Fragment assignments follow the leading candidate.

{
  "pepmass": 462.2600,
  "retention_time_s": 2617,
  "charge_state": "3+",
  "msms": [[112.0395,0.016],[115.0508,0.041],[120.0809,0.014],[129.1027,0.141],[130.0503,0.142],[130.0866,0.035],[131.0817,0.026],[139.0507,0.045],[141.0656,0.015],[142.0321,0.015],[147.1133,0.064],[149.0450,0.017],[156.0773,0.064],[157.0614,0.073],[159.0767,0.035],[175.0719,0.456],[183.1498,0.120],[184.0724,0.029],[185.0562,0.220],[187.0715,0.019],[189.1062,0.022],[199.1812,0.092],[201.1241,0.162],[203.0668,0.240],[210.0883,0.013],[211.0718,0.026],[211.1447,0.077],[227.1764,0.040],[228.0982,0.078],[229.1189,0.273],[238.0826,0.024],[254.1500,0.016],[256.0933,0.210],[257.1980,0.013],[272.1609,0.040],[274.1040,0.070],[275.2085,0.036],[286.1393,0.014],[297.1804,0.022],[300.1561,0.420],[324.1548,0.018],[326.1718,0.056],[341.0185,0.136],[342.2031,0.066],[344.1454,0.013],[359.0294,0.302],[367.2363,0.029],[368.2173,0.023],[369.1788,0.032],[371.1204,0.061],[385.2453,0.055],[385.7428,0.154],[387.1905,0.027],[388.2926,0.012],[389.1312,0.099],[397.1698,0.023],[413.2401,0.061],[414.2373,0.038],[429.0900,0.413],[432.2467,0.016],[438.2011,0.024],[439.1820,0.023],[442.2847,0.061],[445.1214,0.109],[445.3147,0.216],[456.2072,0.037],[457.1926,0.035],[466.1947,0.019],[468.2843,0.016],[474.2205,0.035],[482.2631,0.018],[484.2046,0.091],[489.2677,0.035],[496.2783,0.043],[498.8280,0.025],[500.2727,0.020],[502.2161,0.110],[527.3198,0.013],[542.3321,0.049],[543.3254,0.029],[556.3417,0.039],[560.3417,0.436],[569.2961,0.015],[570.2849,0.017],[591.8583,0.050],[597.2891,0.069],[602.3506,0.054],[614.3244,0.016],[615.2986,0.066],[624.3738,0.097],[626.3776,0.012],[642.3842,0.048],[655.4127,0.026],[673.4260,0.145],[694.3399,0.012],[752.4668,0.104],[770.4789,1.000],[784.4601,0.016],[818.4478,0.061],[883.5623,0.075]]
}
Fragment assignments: y1 = 147.11; y2 = 275.21; y3 = 388.29; y4 = 445.31; y5 = 560.34; y6 = 673.43; y7 = 770.48; y7++ = 385.74; y8 = 883.56; y8++ = 442.28; y9++ = 498.83; y10++ = 556.34; y11++ = 591.86; b2 = 203.07; b3 = 274.10; b4 = 389.13; b5 = 502.22; b6 = 615.30; y1-H2O = 129.10; y1-NH3 = 130.09; y2-H2O = 257.20; y5-H2O = 542.33; y5-NH3++ = 272.16; y6-H2O = 655.41; y7-H2O = 752.47; b2-H2O = 185.06; b3-H2O = 256.09; b4-H2O = 371.12; b5-H2O = 484.20; b6-H2O = 597.29; b7-H2O = 694.34; a2 = 175.07; a5 = 474.22; internal SA-CO = 131.08; internal SA-H2O = 141.07; internal SA = 159.08; internal LP-CO = 183.15; internal AD = 187.07; internal LL-CO = 199.18; internal DL-CO = 201.12; internal LP = 211.14; internal LL = 227.18; internal DL = 229.12; internal LDG = 286.14; internal ADL = 300.16; internal PLD = 326.17; internal DLL = 342.20; internal SADL = 387.19; internal ADLL = 413.24; internal DGLK = 414.24; internal PLDGL = 496.28; internal PLDGLK = 624.37
Candidate sequences:
- DSADLLPLDGLKK - near certain, 99%
Modifications: none | Theoretical neutral mass: 1383.7609 Da | Explained intensity: 72% | Backbone bonds with an ion: 11 of 12 | Protein match: Nuclear receptor-interacting protein 3 (NRIP3, Q9NQ35) | Position in protein: 39-51 | Taxon: Homo sapiens | Precursor neutral mass: 1383.758 Da | Order not shown by the fragments: D1-S2

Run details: Sample species: Homo sapiens. The protein sample was treated with trypsin for digestion. The technique used to fragment the peptides was HCD.